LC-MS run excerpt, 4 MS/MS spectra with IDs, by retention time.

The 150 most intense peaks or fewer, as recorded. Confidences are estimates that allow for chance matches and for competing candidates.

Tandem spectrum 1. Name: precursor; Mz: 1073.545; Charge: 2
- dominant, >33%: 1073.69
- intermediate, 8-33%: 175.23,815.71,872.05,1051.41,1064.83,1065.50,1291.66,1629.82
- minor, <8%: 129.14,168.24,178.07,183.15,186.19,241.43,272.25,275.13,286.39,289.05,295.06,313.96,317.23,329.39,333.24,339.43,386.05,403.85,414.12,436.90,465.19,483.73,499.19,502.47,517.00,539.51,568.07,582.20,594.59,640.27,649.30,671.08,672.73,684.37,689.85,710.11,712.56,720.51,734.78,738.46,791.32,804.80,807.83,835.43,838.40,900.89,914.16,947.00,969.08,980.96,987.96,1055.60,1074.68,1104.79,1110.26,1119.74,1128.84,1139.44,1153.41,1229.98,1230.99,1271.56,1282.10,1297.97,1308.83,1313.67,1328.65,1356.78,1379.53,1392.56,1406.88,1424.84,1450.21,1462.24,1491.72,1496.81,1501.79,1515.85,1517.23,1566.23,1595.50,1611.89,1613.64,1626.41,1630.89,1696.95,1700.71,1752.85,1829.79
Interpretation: NAMSLPQLNEKEAAEKGTSK (confident, 99%)
Monoisotopic mass: 2145.0736 Da
Observed mass: 2145.075 Da
Identified fragments:
649.30 → y6+
720.51 → y7+
791.32 → y8+
1291.66 → y12+
1629.82 → y15+
815.71 → y15++
872.05 → y16++
1829.79 → y17+
980.96 → y18++
186.19 → b2+
317.23 → b3+
129.14 → y1-H2O+
1515.85 → y14-NH3+
1611.89 → y15-H2O+
168.24 → b2-H2O+
386.05 → b4-H2O+
499.19 → b5-H2O+
838.40 → b8-NH3+
289.05 → a3+
1064.83 → precursor-H2O++
1065.50 → precursor-NH3++
1630.89 → y15+ 13C

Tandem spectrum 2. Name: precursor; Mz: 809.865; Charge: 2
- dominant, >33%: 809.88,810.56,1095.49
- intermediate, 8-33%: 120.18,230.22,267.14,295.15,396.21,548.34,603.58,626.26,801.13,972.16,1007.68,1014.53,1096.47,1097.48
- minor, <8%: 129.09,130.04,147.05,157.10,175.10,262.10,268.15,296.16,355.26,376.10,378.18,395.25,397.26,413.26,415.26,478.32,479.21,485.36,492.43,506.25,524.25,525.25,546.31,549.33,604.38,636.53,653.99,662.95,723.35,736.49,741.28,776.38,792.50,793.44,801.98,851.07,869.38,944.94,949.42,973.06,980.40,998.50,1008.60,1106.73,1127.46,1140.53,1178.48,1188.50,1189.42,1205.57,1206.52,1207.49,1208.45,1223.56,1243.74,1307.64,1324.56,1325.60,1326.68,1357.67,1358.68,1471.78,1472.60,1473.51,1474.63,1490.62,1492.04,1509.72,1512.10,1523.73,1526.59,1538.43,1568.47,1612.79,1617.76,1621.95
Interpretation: FFTQPEKDFCNDK (probable, 90%)
Observed mass: 1617.715 Da
Identified fragments:
147.05 → y1+
262.10 → y2+
376.10 → y3+
479.21 → y4+
626.26 → y5+
741.28 → y6+
869.38 → y7+
998.50 → y8+
1095.49 → y9+
548.34 → y9++
1223.56 → y10+
1324.56 → y11+
662.95 → y11++
736.49 → y12++
295.15 → b2+
396.21 → b3+
524.25 → b4+
1140.53 → b9+
1243.74 → b10+
1357.67 → b11+
1472.60 → b12+
129.09 → y1-H2O+
723.35 → y6-H2O+
980.40 → y8-H2O+
1205.57 → y10-H2O+
1206.52 → y10-NH3+
1307.64 → y11-NH3+
653.99 → y11-H2O++
378.18 → b3-H2O+
506.25 → b4-H2O+
267.14 → a2+
801.13 → precursor-H2O++
397.26 → b3+ 13C
1096.47 → y9+ 13C
1207.49 → y10-NH3+ 13C
1325.60 → y11+ 13C
1358.68 → b11+ 13C
1473.51 → b12+ 13C

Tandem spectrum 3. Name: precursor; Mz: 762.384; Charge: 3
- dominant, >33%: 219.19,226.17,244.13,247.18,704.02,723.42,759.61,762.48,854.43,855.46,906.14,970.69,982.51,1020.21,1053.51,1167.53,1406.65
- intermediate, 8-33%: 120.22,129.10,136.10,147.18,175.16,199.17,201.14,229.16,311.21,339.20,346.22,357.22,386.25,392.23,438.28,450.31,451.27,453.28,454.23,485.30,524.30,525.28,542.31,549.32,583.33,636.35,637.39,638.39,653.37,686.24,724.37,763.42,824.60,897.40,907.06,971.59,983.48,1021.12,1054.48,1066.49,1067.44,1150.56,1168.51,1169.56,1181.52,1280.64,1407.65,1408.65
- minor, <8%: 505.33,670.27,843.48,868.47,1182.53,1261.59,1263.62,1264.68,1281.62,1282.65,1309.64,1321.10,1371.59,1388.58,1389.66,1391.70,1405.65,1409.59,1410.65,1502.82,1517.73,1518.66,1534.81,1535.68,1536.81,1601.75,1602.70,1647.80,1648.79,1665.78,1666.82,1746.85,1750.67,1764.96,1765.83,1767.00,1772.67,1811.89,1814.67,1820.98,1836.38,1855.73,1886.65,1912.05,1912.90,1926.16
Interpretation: VFVEYIQPKDPTNGQMYQK (confident, 99%)
Monoisotopic mass: 2284.1198 Da
Observed mass: 2284.130 Da
Identified fragments:
147.18 → y1+
438.28 → y3+
868.47 → y7+
485.30 → y8++
1066.49 → y9+
1181.52 → y10+
1309.64 → y11+
1406.65 → y12+
704.02 → y12++
1534.81 → y13+
1647.80 → y14+
824.60 → y14++
906.14 → y15++
970.69 → y16++
1020.21 → y17++
247.18 → b2+
346.22 → b3+
129.10 → y1-H2O+
1388.58 → y12-H2O+
1517.73 → y13-NH3+
229.16 → b2-H2O+
219.19 → a2+
897.40 → y15-NH3++ or y15-H2O++
120.22 → Imm-F
136.10 → Imm-Y
1067.44 → y9+ 13C
1182.53 → y10+ 13C
1407.65 → y12+ 13C
1518.66 → y13-NH3+ 13C
1535.68 → y13+ 13C

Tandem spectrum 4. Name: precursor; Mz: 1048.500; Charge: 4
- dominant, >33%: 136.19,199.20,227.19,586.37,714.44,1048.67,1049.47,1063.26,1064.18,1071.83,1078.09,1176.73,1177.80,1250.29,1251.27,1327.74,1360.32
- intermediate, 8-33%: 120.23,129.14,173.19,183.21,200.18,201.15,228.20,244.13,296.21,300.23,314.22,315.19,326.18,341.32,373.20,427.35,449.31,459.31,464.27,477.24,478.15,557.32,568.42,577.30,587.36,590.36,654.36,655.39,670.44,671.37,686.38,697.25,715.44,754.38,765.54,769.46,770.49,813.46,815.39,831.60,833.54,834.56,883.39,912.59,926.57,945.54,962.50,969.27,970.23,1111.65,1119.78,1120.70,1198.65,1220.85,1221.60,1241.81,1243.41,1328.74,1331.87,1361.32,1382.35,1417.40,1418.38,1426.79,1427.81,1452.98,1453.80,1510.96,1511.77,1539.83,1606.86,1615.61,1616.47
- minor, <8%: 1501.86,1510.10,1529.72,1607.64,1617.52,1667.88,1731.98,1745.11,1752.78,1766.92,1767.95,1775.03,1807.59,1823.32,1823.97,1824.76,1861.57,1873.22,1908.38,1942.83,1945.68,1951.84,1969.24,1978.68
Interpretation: LLSYINEEPLDANGYFNLGMLAMDDKKDNEAEIWMK (confident, 99%)
Monoisotopic mass: 4189.9687 Da
Observed mass: 4189.971 Da
Identified fragments:
464.27 → y3+
577.30 → y4+
568.42 → y9++
1752.78 → y14+
912.59 → y15++
1063.26 → y18++
1119.78 → y19++
1176.73 → y20++
1250.29 → y21++
1331.87 → y22++
1360.32 → y23++
1417.40 → y24++
1452.98 → y25++
1510.10 → y26++
1615.61 → y28++
227.19 → b2+
314.22 → b3+
477.24 → b4+
590.36 → b5+
833.54 → b7+
962.50 → b8+
1529.72 → b14+
765.54 → b14++
1243.41 → b33+++
129.14 → y1-H2O+
296.21 → b3-H2O+
459.31 → b4-H2O+
686.38 → b6-H2O+
815.39 → b7-H2O+
199.20 → a2+
449.31 → a4+
945.54 → b8-NH3+ or y24+++
120.23 → Imm-F
136.19 → Imm-Y

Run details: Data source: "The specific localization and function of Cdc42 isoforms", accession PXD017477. Sample from Homo sapiens. Sample conditions: strain: HEK; material: cell lysate; extract: GFP-Trap immunoprecipitation, on-bead trypsin/LysC digest; time: 2 days after transfection. Digestion protease: trypsin. Which instrument and fragmentation? Orbitrap Fusion and HCD. MS2 resolution: low (0.5 m/z tolerance).